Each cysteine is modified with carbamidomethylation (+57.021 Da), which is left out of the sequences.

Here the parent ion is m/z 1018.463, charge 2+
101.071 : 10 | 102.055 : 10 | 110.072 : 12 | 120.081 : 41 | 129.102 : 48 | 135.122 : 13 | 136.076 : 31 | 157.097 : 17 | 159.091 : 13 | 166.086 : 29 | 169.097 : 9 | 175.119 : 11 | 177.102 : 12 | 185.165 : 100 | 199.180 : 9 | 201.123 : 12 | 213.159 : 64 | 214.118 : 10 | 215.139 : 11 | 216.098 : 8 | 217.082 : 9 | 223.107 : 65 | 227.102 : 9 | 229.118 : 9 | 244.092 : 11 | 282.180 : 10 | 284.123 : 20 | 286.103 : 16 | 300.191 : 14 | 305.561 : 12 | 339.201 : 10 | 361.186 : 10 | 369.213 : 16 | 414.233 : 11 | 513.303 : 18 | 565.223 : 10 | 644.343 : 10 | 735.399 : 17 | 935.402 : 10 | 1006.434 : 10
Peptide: LVSSENFDDYMKEVGVGF
Probability: 80%
Could also be: anything else (confidence 20%)
Neutral mass: 2034.911 Da
Fragment ions: y1 = 166.086, y2 = 223.107, y7 = 735.399, b2 = 213.159, b3 = 300.191, y4-18 = 361.186, b3-18 = 282.180, b4-18 = 369.213, a2 = 185.165, int(VG-28) = 129.102, int(VG) = 157.097, int(EV-28) = 201.123, int(GVG) = 214.118, int(EN-28) = 216.098, int(SE) = 217.082, int(EV) = 229.118, int(EN) = 244.092, int(KEVG) = 414.233, immonium E = 102.055, immonium F = 120.081, immonium Y = 136.076

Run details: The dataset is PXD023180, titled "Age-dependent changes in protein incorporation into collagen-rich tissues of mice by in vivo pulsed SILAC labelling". Biological source: Mus musculus. Male mice were fed a heavy-lysine SILAC diet for 3-week pulses at different ages (weaning to 7 weeks, with or without a 3-week light chase; 12–15 weeks; 42–45 weeks). The study measured new protein incorporation into cartilage, bone, skin and plasma to follow proteome turnover during skeletal growth and ageing. Sample details: treatment: pulsed SILAC heavy lysine diet. Proteins were digested with trypsin. Fragmentation by HCD.